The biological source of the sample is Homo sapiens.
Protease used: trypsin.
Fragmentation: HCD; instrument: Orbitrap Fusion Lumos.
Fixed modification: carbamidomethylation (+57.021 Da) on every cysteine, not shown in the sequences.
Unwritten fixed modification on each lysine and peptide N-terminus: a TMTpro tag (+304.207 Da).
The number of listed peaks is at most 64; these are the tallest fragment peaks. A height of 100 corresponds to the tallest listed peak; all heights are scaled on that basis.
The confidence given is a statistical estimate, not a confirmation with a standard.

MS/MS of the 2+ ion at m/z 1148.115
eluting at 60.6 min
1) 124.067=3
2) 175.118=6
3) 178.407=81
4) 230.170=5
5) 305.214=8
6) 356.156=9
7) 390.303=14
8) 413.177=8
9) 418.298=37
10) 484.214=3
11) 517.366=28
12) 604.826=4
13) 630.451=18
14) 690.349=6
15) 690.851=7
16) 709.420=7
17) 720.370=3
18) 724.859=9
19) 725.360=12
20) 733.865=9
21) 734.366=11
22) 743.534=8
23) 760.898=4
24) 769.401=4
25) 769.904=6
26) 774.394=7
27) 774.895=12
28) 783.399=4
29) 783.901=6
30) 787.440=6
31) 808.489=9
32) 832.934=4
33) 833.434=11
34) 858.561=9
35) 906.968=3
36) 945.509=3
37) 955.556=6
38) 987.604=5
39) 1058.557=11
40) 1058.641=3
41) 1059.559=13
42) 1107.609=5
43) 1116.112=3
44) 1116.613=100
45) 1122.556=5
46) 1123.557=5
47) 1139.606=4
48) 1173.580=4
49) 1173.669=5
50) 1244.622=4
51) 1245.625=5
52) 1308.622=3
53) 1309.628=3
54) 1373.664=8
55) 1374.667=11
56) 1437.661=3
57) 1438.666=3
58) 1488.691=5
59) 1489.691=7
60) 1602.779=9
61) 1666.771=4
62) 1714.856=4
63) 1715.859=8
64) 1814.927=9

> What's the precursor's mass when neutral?
(m/z − 1.00728) × 2 = 2294.215 Da.

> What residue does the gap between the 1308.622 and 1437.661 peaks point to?
Gap: 129.039 | Match: glutamate (E) | Residue mass: 129.043

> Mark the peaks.
175.118  y1
305.214  intact tag
390.303  a1
418.298  b1
517.366  b2
630.451  b3
743.534  b4
787.440  y8
858.561  b5
987.604  b6
1058.557  y11-CH4SO
1058.641  b7
1059.559  y11-CH4SO 13C
1116.112  p-CH4SO++
1122.556  y11
1123.557  y11 13C
1139.606  p-NH3++
1173.580  y12-CH4SO
1173.669  b8
1244.622  y13-CH4SO
1245.625  y13-CH4SO 13C
1308.622  y13
1309.628  y13 13C
1373.664  y14-CH4SO
1374.667  y14-CH4SO 13C
1437.661  y14
1438.666  y14 13C
1488.691  y15-CH4SO
1489.691  y15-CH4SO 13C
1714.856  y17-CH4SO

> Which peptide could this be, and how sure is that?
IVILDEADSM(ox)TSAAQAALR
Posterior probability: 99%